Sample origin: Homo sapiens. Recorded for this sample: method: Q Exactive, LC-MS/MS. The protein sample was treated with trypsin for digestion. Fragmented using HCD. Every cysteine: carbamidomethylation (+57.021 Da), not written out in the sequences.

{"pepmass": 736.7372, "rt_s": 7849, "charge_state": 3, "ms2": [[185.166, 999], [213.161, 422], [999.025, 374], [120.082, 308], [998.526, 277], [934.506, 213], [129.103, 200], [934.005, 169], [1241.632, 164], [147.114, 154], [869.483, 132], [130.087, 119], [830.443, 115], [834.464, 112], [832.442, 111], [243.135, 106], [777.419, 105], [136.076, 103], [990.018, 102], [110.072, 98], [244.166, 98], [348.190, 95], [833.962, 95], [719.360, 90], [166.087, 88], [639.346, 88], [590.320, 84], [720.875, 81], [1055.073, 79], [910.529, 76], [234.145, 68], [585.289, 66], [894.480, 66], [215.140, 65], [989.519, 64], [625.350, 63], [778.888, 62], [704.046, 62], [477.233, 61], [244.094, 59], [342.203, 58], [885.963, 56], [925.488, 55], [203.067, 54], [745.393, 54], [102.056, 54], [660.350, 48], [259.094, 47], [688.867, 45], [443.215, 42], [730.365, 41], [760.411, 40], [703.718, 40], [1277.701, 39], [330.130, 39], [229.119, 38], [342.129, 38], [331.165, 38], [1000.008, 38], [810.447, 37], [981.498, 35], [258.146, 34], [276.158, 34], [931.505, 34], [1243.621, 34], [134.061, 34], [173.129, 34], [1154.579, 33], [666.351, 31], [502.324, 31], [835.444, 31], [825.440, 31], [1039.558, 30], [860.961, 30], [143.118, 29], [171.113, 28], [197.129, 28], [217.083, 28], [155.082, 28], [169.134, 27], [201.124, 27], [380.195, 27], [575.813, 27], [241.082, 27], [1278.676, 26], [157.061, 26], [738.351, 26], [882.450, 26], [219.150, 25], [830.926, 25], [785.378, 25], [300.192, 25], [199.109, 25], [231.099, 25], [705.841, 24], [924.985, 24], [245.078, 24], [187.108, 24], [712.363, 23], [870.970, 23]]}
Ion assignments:
y1 147.114
y2 234.145
y3 348.190
y4 477.233
y5 590.320
y6 719.360
y7 832.442
y8 931.505
y12++ 720.875
y13++ 777.419
y14++ 833.962
y15++ 869.483
y16++ 934.005
y17++ 998.526
y18++ 1055.073
y18+++ 703.718
b2 213.161
b3 342.203
b11 1277.701
b11++ 639.346
y1-H2O 129.103
y1-NH3 130.087
y3-NH3 331.165
y3-NH3++ 166.087
y12-NH3++ 712.363
y14-NH3++ 825.440
y15-NH3++ 860.961
y16-H2O++ 924.985
y16-NH3++ 925.488
y17-H2O++ 989.519
y17-NH3++ 990.018
a2 185.166
LS-CO internal 173.129
LS internal 201.124
LE-CO internal 215.140
EE-CO internal 231.099
EE-H2O internal 241.082
LE internal 243.135
EN internal 244.094
EE internal 259.094
EEA internal 330.130
LEEA internal 443.215
Imm-E 102.056
Imm-H 110.072
y18+++ 13C 704.046
y14++ 13C 834.464
y16++ 13C 934.506
y17++ 13C 999.025
Interpretation: VLEEALLSREHVLELENSK - secure, 99%
Calculated mass: 2207.1798 Da
Mass error: +4.5 ppm
Backbone bonds with an ion: 15 of 18
Protein's organism: Homo sapiens
Order not fixed by the main ion series: S8-H11